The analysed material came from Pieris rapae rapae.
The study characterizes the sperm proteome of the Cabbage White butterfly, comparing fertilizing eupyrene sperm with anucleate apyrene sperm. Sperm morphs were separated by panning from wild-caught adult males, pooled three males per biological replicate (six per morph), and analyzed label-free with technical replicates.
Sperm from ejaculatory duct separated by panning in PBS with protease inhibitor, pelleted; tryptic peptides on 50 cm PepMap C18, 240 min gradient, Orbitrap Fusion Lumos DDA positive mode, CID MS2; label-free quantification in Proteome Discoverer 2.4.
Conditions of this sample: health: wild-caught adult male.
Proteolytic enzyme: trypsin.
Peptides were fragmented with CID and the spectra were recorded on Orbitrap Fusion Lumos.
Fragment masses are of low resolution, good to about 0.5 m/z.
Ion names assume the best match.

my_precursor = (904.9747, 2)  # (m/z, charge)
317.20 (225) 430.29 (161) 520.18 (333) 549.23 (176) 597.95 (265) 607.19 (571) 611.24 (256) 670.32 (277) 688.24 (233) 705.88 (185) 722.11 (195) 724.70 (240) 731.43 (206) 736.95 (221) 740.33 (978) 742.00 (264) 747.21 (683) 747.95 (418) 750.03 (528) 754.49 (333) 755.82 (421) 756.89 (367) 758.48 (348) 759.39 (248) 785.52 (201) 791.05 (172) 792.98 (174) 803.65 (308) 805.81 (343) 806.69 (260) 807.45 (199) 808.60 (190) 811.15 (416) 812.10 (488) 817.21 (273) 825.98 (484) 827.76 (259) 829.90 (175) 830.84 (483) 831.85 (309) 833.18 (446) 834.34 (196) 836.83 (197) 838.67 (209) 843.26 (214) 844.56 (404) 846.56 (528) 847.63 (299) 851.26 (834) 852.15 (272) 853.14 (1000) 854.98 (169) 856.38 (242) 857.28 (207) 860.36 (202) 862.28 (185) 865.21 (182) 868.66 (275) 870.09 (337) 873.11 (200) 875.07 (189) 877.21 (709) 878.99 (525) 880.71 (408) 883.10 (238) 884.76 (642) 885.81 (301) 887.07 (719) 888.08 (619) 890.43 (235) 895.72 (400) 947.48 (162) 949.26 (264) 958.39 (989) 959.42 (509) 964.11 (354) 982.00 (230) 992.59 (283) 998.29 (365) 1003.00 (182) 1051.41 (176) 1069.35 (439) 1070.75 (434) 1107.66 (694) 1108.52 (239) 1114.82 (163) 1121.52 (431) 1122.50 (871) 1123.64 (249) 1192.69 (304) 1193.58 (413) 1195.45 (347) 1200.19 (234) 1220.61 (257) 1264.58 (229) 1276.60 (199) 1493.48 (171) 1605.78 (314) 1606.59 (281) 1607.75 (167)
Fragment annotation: {"y_3": 317.20, "y_4": 430.29, "y_7": 740.33, "y_9": 958.39, "y_10": 1121.52, "y_11": 1192.69, "y_14++": 747.21, "b_7": 688.24, "b_8": 851.26, "b_9": 998.29, "b_10": 1069.35, "b_15": 1605.78, "b_10-H2O": 1051.41, "precursor-H2O++": 895.72, "b_8 M+1": 852.15, "y_9 M+1": 959.42, "b_15 M+1": 1606.59}
Best match: SDLTEAAYFANPVLLGK (98%)
Modifications: none
Chemical formula: C83H129N19O26
Calculated monoisotopic mass: 1807.9356 Da
Precursor error: -0.4 ppm
Explained intensity: 22%
From protein: Malate dehydrogenase (PMACD_LOCUS3611, A0A821PDE7)
Observed mass: 1807.935 Da